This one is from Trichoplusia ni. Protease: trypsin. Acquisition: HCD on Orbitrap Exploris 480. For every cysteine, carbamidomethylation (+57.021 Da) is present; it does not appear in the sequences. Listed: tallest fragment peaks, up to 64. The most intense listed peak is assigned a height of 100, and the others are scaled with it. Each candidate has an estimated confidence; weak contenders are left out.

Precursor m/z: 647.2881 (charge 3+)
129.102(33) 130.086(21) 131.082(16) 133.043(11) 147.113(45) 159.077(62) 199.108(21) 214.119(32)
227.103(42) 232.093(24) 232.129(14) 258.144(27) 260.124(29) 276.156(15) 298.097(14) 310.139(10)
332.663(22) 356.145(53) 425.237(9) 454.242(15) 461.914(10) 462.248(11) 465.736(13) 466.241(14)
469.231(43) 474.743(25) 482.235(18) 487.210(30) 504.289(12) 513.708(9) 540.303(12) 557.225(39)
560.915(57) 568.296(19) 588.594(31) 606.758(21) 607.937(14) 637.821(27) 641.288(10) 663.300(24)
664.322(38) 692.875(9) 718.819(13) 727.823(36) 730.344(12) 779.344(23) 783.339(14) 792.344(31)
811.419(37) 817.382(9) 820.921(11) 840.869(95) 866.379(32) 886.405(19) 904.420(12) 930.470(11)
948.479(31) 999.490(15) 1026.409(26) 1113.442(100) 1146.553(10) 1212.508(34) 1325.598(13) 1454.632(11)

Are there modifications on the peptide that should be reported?
No reportable modification.

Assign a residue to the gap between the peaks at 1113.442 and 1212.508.
Delta = 99.066; match: valine (V) (residue mass 99.068).

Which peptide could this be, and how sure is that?
* TGTPEELVSCSDCGRSGK | very high, 99%

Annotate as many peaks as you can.
mz,ion
129.102,y1-H2O
130.086,y1-NH3
131.082,a2
133.043,C(cam) immonium
147.113,y1
159.077,b2
199.108,int(TP)
227.103,int(PE)
232.129,a3
260.124,b3
332.663,y6²⁺
356.145,int(PEE)
469.231,int(PEEL)
504.289,y5
513.708,y9²⁺
557.225,y10²⁺
560.915,y15³⁺
568.296,int(PEELV)
606.758,y11²⁺
641.288,prec-H2O³⁺
663.300,y12²⁺
664.322,y6
718.819,y13-H2O²⁺
727.823,y13²⁺
779.344,y7
783.339,y14-H2O²⁺
792.344,y14²⁺
840.869,y15²⁺
866.379,y8
1026.409,y9
1113.442,y10
1212.508,y11
1325.598,y12
1454.632,y13